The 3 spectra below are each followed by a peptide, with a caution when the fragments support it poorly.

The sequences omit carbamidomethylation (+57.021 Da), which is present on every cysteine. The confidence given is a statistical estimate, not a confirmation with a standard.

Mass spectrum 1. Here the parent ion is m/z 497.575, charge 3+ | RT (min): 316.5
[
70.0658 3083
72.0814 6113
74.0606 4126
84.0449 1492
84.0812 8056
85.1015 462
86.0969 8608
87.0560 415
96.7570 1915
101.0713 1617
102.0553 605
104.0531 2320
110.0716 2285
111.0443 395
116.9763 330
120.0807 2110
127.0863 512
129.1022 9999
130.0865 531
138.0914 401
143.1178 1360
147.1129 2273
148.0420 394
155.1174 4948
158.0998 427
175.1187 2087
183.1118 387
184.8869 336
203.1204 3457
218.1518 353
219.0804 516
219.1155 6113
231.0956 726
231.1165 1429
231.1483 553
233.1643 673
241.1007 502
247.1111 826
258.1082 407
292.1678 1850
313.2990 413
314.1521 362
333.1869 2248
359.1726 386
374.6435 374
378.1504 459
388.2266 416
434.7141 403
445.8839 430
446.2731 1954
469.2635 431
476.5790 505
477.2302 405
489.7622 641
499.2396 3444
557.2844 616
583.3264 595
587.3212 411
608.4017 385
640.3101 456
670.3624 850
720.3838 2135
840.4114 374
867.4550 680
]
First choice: MVM(+15.99)VQESSHITGR
Match confidence: 0.70
Runners-up: M(+15.99)VMVQESSHITGR (0.30)
Positional isomers that this scan does not fully resolve.
Ion assignments for the first candidate: 72.0814 V immonium | 74.0606 T immonium | 84.0449 E-H2O immonium | 86.0969 L/I immonium | 101.0713 Q immonium | 102.0553 E immonium | 104.0531 M immonium | 110.0716 H immonium | 175.1187 y1 | 203.1204 a2 | 231.1165 b2 | 292.1678 y5²⁺ | 314.1521 b3-CH4SO | 333.1869 y3 | 378.1504 b3 | 434.7141 y8-H2O²⁺ | 446.2731 y4 | 499.2396 y9-NH3²⁺ | 557.2844 y10²⁺ | 583.3264 y5 | 670.3624 y6

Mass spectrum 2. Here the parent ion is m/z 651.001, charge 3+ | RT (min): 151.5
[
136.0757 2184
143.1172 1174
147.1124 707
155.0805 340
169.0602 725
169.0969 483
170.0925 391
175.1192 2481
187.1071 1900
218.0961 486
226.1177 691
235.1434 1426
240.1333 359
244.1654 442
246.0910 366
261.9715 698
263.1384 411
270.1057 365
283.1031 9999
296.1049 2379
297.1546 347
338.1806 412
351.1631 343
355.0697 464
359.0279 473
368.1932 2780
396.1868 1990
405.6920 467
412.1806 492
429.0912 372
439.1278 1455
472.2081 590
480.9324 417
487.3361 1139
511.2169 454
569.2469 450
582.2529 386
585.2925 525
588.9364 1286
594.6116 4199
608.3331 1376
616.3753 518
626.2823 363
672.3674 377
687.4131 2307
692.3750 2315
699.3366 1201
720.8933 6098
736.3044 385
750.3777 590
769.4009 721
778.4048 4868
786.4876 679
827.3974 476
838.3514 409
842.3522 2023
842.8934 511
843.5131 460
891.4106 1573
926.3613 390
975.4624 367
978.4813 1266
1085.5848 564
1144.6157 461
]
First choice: (-17.03)-QGNLDGPAADDKVAEAIKR
Match confidence: 0.99
Ion assignments: 155.0805 int(GP) | 169.0602 b2 | 169.0969 int(PA) | 175.1192 y1 | 226.1177 int(GPA) | 240.1333 int(PAA) | 270.1057 int(DGP) | 283.1031 b3 | 297.1546 int(GPAA) | 368.1932 a4 | 396.1868 b4 | 487.3361 y4 | 511.2169 b5 | 608.3331 y11²⁺ | 616.3753 y5 | 687.4131 y6 | 692.3750 y13²⁺ | 720.8933 y14²⁺ | 769.4009 y15-H2O²⁺ | 778.4048 y15²⁺ | 786.4876 y7 | 1144.6157 y10

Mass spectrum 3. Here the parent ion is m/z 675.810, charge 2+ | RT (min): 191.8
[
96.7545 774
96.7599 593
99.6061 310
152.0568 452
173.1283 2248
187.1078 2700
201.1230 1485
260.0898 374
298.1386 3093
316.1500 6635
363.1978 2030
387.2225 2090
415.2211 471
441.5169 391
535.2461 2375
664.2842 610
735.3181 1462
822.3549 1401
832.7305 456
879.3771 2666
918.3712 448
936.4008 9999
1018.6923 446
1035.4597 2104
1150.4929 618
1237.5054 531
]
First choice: ISDVGGSAEGDSTR
Match confidence: 0.99
Ion assignments: 173.1283 a2 | 201.1230 b2 | 298.1386 b3-H2O | 316.1500 b3 | 363.1978 y3 | 387.2225 a4 | 415.2211 b4 | 535.2461 y5 | 664.2842 y6 | 735.3181 y7 | 822.3549 y8 | 879.3771 y9 | 936.4008 y10 | 1035.4597 y11 | 1150.4929 y12 | 1237.5054 y13

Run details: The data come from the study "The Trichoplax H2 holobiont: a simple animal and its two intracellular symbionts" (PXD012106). Biological source: Trichoplax sp. H2. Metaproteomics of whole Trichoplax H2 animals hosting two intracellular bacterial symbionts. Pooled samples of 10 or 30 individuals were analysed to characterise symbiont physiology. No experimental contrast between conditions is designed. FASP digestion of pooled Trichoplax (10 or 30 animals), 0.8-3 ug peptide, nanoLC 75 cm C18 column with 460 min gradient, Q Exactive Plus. The peptides result from digestion with trypsin. The spectra were recorded with HCD fragmentation.